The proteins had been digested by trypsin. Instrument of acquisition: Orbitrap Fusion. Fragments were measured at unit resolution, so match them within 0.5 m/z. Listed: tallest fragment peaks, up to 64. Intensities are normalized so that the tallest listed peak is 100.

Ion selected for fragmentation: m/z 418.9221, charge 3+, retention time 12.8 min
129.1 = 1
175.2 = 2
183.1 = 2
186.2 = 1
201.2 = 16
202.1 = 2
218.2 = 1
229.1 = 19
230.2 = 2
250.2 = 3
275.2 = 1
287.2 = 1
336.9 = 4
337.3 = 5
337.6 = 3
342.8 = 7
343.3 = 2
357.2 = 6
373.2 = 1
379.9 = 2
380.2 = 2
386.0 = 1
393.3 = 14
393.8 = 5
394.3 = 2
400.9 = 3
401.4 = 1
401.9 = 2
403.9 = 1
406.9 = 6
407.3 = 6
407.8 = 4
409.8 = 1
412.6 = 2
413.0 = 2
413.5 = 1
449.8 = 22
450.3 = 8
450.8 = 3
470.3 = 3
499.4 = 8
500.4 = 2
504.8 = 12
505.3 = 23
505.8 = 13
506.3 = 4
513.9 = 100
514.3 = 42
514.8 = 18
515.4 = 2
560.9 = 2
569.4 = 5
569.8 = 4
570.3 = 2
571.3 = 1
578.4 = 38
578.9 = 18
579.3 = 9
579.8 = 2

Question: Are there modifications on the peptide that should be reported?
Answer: None to report.

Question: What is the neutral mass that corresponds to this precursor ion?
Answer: 1253.744 Da, where the mass equals 3 times (m/z − 1.00728).

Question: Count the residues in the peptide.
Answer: 11 residues.

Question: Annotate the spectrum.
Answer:
499.4: y(4)
342.8: y(6)^2
393.3: y(7)^2
449.8: y(8)^2
513.9: y(9)^2
578.4: y(10)^2
229.1: b(2)
357.2: b(3)
470.3: b(4)
504.8: y(9)-H2O^2
201.2: a(2)
500.4: y(4)+i

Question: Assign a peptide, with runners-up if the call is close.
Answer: VEQITGKPVKR, probability 0.99

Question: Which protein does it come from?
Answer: UDP-glucose 4-epimerase (Blon_2171, B7GN76, Bifidobacterium longum), residues 45 to 55.

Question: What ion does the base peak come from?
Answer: m/z 513.9, ion y(9)^2, the last 9 residues (QITGKPVKR), charge 2+.